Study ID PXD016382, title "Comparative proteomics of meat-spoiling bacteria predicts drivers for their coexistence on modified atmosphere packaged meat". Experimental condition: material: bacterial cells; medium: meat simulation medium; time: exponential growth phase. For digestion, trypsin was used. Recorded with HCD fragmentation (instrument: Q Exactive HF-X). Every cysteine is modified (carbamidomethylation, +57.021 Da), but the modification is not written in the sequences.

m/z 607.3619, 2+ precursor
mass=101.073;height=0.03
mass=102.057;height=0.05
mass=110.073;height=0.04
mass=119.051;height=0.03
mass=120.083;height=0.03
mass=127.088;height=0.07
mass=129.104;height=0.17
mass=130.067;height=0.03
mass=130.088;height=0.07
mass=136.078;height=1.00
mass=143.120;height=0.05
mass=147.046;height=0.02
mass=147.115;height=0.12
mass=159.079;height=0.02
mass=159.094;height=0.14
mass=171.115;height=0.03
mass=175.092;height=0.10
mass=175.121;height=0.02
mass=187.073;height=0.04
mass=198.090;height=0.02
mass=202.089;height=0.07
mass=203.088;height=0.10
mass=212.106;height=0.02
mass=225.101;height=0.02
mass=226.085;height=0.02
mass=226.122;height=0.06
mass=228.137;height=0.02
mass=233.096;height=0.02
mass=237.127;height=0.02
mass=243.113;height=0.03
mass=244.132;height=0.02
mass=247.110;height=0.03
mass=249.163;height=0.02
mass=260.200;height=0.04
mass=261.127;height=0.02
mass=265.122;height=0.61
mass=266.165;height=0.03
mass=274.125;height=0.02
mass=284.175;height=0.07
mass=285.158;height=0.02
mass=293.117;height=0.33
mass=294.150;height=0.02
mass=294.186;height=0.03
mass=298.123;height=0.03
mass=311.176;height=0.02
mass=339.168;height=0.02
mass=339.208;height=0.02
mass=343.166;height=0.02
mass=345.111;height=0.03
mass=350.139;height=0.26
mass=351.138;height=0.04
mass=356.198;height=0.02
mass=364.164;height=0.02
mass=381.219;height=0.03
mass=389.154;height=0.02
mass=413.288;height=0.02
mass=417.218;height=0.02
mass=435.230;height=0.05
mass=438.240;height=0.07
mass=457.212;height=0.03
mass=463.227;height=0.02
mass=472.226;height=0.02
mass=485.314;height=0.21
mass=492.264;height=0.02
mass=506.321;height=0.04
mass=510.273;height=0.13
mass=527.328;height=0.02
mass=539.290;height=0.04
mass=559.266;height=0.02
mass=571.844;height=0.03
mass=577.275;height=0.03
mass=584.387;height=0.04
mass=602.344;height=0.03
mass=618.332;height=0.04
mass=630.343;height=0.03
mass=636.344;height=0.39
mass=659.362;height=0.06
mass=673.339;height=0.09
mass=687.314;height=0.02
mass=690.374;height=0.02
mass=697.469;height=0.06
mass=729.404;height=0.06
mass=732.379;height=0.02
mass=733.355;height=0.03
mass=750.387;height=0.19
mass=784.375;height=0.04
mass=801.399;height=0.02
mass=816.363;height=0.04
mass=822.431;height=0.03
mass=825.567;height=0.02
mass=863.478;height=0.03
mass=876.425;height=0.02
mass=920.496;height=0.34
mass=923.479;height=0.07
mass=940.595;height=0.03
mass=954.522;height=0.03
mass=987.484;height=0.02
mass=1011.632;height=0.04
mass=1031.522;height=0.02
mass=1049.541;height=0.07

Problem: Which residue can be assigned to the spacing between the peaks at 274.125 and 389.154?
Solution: Difference 115.029, in line with aspartate (D) (residue mass 115.027).

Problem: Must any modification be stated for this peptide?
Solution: No reportable modification.

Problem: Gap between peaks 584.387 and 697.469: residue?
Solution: The distance between the peaks is 113.082, which fits the residue mass of leucine or isoleucine (L/I), 113.084.

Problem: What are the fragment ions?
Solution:
- 147.115: y1 +K
- 260.200: y2 +I
- 485.314: y4 +PQ
- 584.387: y5 +V
- 697.469: y6 +L
- 825.567: y7 +K
- 413.288: y7 2+
- 940.595: y8 +D
- 1011.632: y9 +A
- 506.321: y9 2+
- 571.844: y10 2+ +M
- 203.088: b2 +AM
- 274.125: b3 +A
- 389.154: b4 +D
- 729.404: b7 +KLV
- 954.522: b9 +PQ
- 129.104: y1-H2O
- 130.088: y1-NH3
- 356.198: b7-H2O 2+
- 175.092: a2
- 101.073: imm(Q)

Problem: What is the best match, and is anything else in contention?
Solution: AMADKLVPQIK, 99%
Apparently also in the isolation window: YEGLNPTGSFK, 2+, precursor 606.81. Ions: b2 293.117, y2 294.186, b3 350.139, y3 381.219, y4 438.240, b4 463.227, y5 539.290, y6 636.344, y7 750.387, y8 863.478, y9 920.496, y10 1049.541